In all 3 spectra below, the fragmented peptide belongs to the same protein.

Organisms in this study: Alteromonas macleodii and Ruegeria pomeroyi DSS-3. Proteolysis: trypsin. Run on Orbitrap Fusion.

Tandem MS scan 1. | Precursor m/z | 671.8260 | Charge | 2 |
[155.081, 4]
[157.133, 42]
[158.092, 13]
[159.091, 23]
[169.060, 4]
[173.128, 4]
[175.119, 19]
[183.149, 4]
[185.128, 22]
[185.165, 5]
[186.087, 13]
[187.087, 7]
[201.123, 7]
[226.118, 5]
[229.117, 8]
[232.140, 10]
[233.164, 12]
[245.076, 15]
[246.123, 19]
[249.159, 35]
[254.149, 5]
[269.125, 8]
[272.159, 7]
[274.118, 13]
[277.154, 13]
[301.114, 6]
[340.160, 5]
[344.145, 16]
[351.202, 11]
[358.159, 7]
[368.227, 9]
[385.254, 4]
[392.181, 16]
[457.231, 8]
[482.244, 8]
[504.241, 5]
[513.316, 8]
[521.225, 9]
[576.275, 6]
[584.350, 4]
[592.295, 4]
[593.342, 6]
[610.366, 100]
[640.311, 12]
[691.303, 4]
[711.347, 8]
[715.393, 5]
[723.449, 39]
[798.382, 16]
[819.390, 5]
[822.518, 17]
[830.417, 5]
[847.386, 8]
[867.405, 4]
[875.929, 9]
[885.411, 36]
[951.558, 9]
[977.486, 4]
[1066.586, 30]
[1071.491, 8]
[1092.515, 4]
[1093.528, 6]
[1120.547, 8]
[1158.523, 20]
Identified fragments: y3 +GFK (351.202); y4 +M (482.244); y6 +GT (640.311); y7 +A (711.347); y8 +S (798.382); y9 +S (885.411); y10 +W (1071.491); y11 +S (1158.523); b2 +AI (185.128); b3 +S (272.159); y2-NH3 (277.154); y9-H2O (867.405); b3-H2O (254.149); a2 (157.133); immonium W (159.091)
What it could be:
- AISWSSAGTMGFK (99%)

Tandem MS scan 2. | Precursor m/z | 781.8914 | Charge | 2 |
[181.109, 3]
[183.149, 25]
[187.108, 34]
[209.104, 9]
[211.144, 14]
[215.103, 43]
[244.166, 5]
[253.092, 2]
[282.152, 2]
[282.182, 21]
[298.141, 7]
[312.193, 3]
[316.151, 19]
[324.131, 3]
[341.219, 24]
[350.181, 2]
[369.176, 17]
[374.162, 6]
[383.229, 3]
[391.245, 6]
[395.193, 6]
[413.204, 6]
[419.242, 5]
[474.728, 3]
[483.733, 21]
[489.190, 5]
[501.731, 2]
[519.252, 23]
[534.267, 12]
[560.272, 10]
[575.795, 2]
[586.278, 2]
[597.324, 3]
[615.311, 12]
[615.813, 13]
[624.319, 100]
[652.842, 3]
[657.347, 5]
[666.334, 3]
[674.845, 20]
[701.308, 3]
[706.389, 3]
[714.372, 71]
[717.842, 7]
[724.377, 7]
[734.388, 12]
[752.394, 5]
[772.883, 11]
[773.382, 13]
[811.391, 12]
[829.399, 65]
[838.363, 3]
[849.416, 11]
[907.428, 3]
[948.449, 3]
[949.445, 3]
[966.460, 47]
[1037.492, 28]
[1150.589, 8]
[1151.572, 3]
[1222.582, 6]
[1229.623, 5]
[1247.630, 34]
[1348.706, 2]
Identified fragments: y2 +PK (244.166); y3 +P (341.219); y5 +C(cam)R (657.347); y6 +G (714.372); y7 +N(deam) (829.399); y8 +H (966.460); y8++ (483.733); y9 +A (1037.492); y9++ (519.252); y10 +I (1150.589); y10++ (575.795); y11 +P (1247.630); y11++ (624.319); y12++ +T (674.845); y13++ +V (724.377); b2 +DV (215.103); b3 +T (316.151); b4 +P (413.204); b6 +IA (597.324); b7 +H (734.388); b8 +N(deam) (849.416); y11-NH3++ (615.813); y12-NH3++ (666.334); b3-H2O (298.141); b4-H2O (395.193); a2 (187.108); a7 (706.389); precursor-H2O++ (772.883); precursor-NH3++ (773.382); AH-CO internal (181.109); PI-CO internal (183.149); AH internal (209.104); PI internal (211.144); HN(deam) internal (253.092); PIA internal (282.182); TPI internal (312.193); AHN(deam) internal (324.131); GC(cam)R internal (374.162); TPIA internal (383.229); PIAH internal (419.242); N(deam)GC(cam)R internal (489.190); PIAHN(deam) internal (534.267)
What it could be:
- DVTPIAHN(deam)GC(cam)RPPK (99%)

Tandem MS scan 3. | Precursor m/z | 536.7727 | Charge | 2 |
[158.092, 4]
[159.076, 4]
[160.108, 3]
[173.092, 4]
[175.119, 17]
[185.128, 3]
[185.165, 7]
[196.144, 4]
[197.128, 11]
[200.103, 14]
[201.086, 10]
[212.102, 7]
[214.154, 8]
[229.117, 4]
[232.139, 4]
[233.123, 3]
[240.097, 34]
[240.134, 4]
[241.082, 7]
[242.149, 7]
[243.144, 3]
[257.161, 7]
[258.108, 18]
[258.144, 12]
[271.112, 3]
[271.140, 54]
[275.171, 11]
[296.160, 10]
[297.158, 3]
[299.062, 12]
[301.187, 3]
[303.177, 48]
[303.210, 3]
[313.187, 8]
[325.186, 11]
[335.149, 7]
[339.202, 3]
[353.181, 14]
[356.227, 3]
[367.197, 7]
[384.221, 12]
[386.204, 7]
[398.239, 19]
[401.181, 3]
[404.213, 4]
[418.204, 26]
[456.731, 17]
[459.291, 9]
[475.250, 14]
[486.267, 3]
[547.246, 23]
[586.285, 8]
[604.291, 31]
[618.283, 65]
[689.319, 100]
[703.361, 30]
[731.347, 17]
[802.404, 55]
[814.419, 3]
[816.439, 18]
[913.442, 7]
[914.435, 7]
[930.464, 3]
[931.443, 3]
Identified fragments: y1 +R (175.119); y2 +G (232.139); y3 +A (303.177); y4 +D (418.204); y5 +E (547.246); y6 +A (618.283); y7 +A (689.319); y8 +L (802.404); y9 +Q (930.464); b3 +AAQ (271.140); b4 +L (384.221); y1-NH3 (158.092); y4-NH3 (401.181); y9-NH3 (913.442); y9-H2O++ (456.731); b4-NH3 (367.197); a3 (243.144); a4 (356.227); AE-CO internal (173.092); LA internal (185.128); AQ internal (200.103); AE internal (201.086); QL-CO internal (214.154); QL internal (242.149); AQL internal (313.187)
What it could be:
- AAQLAAEDAGR (99%)

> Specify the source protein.
Small ribosomal subunit protein uS11 (rpsK, Q5LW33, Ruegeria pomeroyi).

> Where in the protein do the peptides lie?
AISWSSAGTMGFK (42-54), AAQLAAEDAGR (63-73), DVTPIAHNGCRPPK (113-126).

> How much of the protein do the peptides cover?
Of the 130 residues in the protein, the peptides cover 38, or 29%.